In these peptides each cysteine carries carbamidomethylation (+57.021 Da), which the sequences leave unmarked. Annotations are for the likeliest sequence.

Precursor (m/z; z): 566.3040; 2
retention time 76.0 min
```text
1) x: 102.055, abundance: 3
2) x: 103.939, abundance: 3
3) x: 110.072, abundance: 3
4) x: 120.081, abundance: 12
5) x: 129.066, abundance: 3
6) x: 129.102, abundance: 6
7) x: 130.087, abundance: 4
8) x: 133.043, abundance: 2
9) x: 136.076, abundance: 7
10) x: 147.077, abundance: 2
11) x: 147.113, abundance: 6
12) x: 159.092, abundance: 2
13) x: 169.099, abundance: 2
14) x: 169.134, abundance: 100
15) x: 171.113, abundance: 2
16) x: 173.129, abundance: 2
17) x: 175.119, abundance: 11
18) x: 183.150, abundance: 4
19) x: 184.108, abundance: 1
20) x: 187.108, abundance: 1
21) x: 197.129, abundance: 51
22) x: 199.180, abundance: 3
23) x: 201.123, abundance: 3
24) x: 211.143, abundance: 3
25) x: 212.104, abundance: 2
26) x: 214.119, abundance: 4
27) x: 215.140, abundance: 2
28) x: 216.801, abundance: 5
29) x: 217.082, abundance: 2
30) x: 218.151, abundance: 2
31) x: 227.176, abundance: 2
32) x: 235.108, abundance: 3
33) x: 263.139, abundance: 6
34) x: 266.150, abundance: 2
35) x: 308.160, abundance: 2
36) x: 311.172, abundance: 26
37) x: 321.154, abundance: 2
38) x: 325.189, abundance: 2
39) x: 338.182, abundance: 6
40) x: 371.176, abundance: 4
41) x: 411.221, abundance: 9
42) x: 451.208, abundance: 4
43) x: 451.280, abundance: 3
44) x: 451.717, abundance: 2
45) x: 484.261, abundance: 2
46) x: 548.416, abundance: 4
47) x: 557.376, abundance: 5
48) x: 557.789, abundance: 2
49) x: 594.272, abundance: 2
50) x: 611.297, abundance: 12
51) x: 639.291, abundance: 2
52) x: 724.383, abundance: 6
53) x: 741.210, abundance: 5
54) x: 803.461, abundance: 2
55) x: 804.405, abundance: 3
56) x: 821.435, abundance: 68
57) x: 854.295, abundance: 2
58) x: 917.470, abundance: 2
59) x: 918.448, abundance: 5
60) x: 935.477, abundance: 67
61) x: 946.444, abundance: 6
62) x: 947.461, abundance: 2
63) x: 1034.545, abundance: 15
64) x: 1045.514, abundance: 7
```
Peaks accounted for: 175.119 [y1+ +R], 338.182 [y2+ +Y], 611.297 [y4+ +CI], 724.383 [y5+ +L], 821.435 [y6+ +P], 411.221 [y6++], 935.477 [y7+ +N], 1034.545 [y8+ +V], 197.129 [b2+ +PV], 311.172 [b3+ +N], 321.154 [y2-NH3+], 594.272 [y4-NH3+], 804.405 [y6-NH3+], 918.448 [y7-NH3+], 169.134 [a2+], 557.789 [precursor-NH3++], 183.150 [int. PL-CO], 184.108 [int. NP-CO], 211.143 [int. PL], 212.104 [int. NP], 214.119 [int. VN], 325.189 [int. NPL], 371.176 [int. PLC], 484.261 [int. PLCI], 133.043 [imm(C(cam))], 136.076 [imm(Y)]
Matches: {"PVNPLCIYR": "99%"}
Monoisotopic mass: 1130.5907 Da | Matched intensity: 77% | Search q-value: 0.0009 | Source protein: Antithrombin-III (Serpinc1, P32261) | Residues: 49-57 | Measured neutral mass: 1130.593 Da

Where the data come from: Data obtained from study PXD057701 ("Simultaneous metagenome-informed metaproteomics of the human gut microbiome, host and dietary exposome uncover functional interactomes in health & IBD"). The study covers Homo sapiens and Mus musculus. Cleaved with trypsin. How were the ions fragmented? By HCD.